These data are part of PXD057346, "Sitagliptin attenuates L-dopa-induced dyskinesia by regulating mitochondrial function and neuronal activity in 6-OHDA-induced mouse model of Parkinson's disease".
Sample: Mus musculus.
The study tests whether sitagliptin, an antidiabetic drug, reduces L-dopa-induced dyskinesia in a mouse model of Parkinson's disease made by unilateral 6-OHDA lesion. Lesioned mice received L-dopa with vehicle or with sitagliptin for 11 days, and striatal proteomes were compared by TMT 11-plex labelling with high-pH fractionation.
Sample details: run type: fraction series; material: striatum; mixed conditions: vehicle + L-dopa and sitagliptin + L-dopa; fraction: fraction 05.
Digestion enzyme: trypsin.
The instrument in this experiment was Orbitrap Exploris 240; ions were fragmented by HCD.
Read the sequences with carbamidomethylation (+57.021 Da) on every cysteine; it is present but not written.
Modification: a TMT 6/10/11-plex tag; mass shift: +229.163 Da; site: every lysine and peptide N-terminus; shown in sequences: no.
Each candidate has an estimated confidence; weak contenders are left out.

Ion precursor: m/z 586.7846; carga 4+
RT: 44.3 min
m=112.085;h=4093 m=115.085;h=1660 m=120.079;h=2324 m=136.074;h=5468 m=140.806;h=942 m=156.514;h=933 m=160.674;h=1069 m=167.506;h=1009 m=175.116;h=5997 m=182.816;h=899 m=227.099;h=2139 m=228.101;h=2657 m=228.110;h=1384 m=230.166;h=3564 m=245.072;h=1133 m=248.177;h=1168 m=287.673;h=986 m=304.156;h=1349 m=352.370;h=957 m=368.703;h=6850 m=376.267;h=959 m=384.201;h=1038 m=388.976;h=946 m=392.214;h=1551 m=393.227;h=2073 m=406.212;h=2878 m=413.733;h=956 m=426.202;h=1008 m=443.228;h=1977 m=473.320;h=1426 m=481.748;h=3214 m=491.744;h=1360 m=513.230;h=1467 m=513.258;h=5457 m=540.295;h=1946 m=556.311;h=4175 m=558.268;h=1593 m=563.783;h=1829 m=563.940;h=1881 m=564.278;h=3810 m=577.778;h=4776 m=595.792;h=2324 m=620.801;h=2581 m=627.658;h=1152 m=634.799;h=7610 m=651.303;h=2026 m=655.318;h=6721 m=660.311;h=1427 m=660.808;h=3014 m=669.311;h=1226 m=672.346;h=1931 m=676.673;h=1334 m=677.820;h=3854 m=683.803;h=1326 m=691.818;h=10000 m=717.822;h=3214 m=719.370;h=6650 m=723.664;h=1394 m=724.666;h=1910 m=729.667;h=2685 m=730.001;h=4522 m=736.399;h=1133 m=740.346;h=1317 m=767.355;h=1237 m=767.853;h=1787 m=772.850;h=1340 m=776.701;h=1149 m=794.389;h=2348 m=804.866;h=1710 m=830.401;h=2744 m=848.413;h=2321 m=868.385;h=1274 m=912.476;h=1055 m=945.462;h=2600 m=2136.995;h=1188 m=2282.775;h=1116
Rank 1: YFDRVDENNPEYLRER [confident]
Modifications: only the fixed ones; Chemical formula: C100[13C]4H155N28[15N]O33; Monoisotopic mass: 2343.1447 Da; Error: -15.1 ppm; Cleavages seen: 13 of 15; Protein: Alpha-adducin (Add1, Q9QYC0); Protein positions: 24-39; Protein's organism: Mus musculus; Precursor neutral mass: 2343.109 Da; Stretches of unproven order: Y12-R14
Labelled peaks: immonium R-NH3 at 112.085, immonium F at 120.079, immonium Y at 136.074, y(1) at 175.116, int(PE) at 227.099, whole tag at 230.166, int(DE) at 245.072, y(2) at 304.156, y(5)^2 at 368.703, b(1) at 393.227, b(4)^2 at 406.212, y(3)-NH3 at 443.228, y(7)^2 at 481.748, b(6)^2 at 513.258, b(2) at 540.295, y(4)-NH3 at 556.311, y(13)^3 at 563.940, y(13)^3 M+1 at 564.278, b(7)^2 at 577.778, y(9)^2 at 595.792, b(8)^2 at 634.799, y(15)^3 at 651.303, b(3) at 655.318, y(10)^2 at 660.311, b(9)^2 at 691.818, y(11)^2 at 717.822, y(5)-NH3 at 719.370, y(5) at 736.399, b(10)^2 at 740.346, y(12)^2 at 767.355, y(12)^2 M+1 at 767.853, b(4)-NH3 at 794.389, b(11)^2 at 804.866, y(6)-NH3 at 848.413, y(7)-NH3 at 945.462